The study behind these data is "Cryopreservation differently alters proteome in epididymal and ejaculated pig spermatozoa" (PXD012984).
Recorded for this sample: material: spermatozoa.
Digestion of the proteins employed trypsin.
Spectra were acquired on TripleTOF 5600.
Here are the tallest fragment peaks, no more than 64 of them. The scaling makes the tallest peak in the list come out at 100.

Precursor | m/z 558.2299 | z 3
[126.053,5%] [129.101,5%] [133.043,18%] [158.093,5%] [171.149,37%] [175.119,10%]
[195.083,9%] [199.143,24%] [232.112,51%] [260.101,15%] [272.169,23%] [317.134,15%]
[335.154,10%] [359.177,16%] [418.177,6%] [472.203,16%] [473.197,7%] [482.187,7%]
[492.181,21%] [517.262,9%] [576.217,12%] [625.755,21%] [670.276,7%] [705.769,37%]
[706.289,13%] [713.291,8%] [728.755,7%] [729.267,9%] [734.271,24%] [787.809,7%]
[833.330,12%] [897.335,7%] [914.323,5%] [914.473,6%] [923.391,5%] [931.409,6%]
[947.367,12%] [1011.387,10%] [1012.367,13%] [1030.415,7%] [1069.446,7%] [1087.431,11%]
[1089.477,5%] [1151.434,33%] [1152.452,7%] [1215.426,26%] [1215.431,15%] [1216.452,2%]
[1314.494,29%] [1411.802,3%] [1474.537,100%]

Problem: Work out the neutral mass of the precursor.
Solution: Subtract 1.00728 from the m/z and multiply the result by 3: 1671.668 Da.

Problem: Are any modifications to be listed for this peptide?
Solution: Yes, report carbamidomethylation on C3, oxidation on M6, oxidation on M9 and carbamidomethylation on C12.

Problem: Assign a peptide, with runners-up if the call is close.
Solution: VVC(+57.02)VGM(+15.99)NYM(+15.99)DHC(+57.02)R
Conf.: 0.99

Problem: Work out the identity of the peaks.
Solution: 175.119 is y(1); 335.154 is y(2); 472.203 is y(3); 734.271 is y(5); 897.335 is y(6); 1011.387 is y(7); 1215.431 is y(9); 1314.494 is y(10); 1474.537 is y(11); 492.181 is y(11)^3; 199.143 is b(2); 359.177 is b(3); 158.093 is y(1)-NH3; 670.276 is y(5)-CH4SO; 1151.434 is y(9)-CH4SO; 728.755 is y(11)-H2O^2; 729.267 is y(11)-NH3^2; 171.149 is a(2); 418.177 is int(VGM(+15.99)N); 133.043 is imm(C(cam))